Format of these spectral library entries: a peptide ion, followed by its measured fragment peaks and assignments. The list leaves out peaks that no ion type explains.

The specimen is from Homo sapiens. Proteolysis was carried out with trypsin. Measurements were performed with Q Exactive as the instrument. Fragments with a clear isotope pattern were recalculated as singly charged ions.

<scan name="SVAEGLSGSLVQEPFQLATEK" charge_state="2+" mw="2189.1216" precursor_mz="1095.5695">
<mass_to_charge>159.112 185.164 187.070 187.106 201.085 213.158 240.133 258.107 258.143 373.187 377.204 426.195 448.239 529.299 539.283 557.298 561.319 626.314 683.325 689.385 770.369 788.380 933.500 1000.515 1062.537 1173.561 1190.596 1271.658 1289.671 1402.747 1489.778 1546.814 1633.838</mass_to_charge>
<rel_int>56 144 49 106 93 130 111 233 162 100 67 200 176 109 198 112 62 67 53 57 118 60 999 60 337 203 408 54 645 166 144 285 748</rel_int>
<assignment>"a2" "LV-CO internal" "EG internal" "b2" "AE internal" "LV internal" "b3-H2O" "QE internal" "b3" "PFQ internal" "y3" "b5-H2O" "y4" "a6" "b6-H2O" "b6" "y5" "b7-H2O" "b8-H2O" "y6" "b9-H2O" "b9" "y8" "b11" "y9" "y10-NH3" "y10" "y11-H2O" "y11" "y12" "y13" "y14" "y15"</assignment>
</scan>
Posterior probability: 99%